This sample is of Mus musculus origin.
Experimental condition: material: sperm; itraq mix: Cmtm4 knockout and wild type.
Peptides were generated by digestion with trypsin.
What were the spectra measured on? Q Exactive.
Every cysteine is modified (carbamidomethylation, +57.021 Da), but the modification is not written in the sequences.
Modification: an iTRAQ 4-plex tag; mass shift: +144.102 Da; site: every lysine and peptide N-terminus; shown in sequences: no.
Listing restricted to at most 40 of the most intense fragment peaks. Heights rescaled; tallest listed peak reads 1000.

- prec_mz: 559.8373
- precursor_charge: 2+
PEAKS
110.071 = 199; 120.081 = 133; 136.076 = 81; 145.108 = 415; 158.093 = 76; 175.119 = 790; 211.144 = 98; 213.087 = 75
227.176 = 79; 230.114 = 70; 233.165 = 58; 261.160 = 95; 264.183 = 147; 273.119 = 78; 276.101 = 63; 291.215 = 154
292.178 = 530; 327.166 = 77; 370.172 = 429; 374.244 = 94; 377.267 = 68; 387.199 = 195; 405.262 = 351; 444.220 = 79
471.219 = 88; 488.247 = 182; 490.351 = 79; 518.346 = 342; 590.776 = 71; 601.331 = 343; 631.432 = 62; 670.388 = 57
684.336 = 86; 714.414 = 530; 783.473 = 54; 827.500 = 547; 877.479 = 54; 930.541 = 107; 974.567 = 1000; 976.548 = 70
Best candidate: FILLTPDR (very high)
Modifications: only the fixed ones; Bonds covered: 6 of 7; Protein's organism: Mus musculus; Measured neutral mass: 1117.660 Da; Stretches of unproven order: P6-D7
Assignments: imm(F) (120.081); intact tag (145.108); y1-NH3 (158.093); y1 (175.119); internal PD (213.087); internal IL (227.176); a1 (264.183); y2-NH3 (273.119); b1 (292.178); y3-NH3 (370.172); a2 (377.267); y3 (387.199); b2 (405.262); y4-NH3 (471.219); y4 (488.247); a3 (490.351); b3 (518.346); y5 (601.331); b4 (631.432); y6 (714.414); y7 (827.500)